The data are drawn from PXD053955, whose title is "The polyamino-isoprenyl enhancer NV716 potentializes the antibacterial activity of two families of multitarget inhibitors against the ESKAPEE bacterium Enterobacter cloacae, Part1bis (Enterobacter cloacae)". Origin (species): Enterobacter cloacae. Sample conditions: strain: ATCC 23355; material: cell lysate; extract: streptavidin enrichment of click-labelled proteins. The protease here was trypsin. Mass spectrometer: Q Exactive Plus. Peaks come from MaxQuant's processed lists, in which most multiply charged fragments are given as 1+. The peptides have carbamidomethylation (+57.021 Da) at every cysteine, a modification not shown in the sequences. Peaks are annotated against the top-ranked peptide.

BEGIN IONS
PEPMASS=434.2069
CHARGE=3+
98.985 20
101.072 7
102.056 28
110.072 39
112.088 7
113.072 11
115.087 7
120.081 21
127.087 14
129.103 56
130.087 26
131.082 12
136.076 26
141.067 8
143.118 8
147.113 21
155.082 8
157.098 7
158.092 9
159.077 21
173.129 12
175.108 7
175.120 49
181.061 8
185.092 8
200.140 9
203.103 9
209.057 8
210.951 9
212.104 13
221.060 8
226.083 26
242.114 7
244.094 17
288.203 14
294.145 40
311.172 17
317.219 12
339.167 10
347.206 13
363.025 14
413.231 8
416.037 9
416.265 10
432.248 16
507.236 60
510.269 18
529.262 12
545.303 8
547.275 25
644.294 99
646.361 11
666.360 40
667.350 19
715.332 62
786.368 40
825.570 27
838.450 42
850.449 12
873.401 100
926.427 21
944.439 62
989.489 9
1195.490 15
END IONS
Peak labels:
- y_1, 175.120
- y_3, 347.206
- y_4, 507.236
- y_5, 644.294
- y_6, 715.332
- y_7, 786.368
- y_8, 873.401
- y_9, 944.439
- y_10++, 529.262
- b_2, 244.094
- y_1-NH3, 158.092
- y_9-H2O, 926.427
- b_2-H2O, 226.083
- b_3-H2O, 339.167
- a_1, 102.056
- int AS-CO, 131.082
- int AS-H2O, 141.067
- int AS, 159.077
- imm(H), 110.072
- imm(R-NH3), 112.088
Assignment: ENIASAAHCATR (99%)
Modified residues: only the fixed ones; Elemental formula: C51H85N19O19S; Precursor error: -0.1 ppm; Explained intensity: 50%; Bond coverage: 9 of 11; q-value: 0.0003; Observed mass: 1299.599 Da